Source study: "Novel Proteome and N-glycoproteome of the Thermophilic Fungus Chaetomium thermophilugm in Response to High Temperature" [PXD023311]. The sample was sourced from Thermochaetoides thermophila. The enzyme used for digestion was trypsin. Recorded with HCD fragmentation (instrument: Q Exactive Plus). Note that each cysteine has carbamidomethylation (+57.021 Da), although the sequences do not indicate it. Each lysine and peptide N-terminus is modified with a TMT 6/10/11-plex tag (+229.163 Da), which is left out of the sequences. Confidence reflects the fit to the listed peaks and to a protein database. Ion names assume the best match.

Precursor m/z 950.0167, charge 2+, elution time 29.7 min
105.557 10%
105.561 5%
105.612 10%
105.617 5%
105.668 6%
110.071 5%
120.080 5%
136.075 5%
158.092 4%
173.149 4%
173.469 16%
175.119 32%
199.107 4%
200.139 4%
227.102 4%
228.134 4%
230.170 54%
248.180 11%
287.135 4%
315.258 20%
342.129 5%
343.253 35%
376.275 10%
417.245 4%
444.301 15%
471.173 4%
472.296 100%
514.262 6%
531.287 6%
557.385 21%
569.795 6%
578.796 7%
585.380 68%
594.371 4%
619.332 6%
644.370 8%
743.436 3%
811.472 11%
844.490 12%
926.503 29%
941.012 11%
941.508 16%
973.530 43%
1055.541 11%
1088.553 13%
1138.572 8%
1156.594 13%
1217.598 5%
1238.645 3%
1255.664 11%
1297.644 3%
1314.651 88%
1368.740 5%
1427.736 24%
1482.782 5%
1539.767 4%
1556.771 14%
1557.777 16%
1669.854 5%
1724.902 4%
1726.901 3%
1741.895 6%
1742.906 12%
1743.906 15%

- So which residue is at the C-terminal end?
  Arginine, written R.

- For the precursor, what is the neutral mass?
  The expression (m/z − 1.00728) × 2 evaluates to 1898.019 Da.

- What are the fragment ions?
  {"175.12": "y1", "417.25": "y3", "531.29": "y4", "644.37": "y5", "743.44": "y6", "844.49": "y7", "973.53": "y8", "1088.55": "y9", "1217.60": "y10", "1314.65": "y11", "1427.74": "y12", "1556.77": "y13", "343.25": "b1", "472.30": "b2", "585.38": "b3", "811.47": "b5", "926.50": "b6", "1055.54": "b7", "1156.59": "b8", "1255.66": "b9", "1368.74": "b10", "1482.78": "b11", "1724.90": "b13", "158.09": "y1-NH3", "287.14": "y2-NH3", "514.26": "y4-NH3", "1539.77": "y13-NH3", "1138.57": "b8-H2O", "315.26": "a1", "444.30": "a2", "557.39": "a3", "941.01": "prec-H2O^2+", "941.51": "prec-NH3^2+", "199.11": "int PE-CO", "200.14": "int LN-CO", "227.10": "int PE", "228.13": "int LN", "342.13": "int PED", "471.17": "int PEDE", "230.17": "cleaved tag", "1557.78": "y13 iso1"}

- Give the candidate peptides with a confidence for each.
  LELPEDETVLNLER [99%]

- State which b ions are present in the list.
  b1, b2, b3, b5, b6, b7, b8, b9, b10, b11 and b13.

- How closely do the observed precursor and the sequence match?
  The m/z should be 950.0173 in theory, so the error is -0.6 ppm.

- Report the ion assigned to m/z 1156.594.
  The annotation at m/z 1156.594 is b8, which stands for the first 8 residues (LELPEDET), charge 1+.

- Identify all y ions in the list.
  y1, y3, y4, y5, y6, y7, y8, y9, y10, y11, y12 and y13.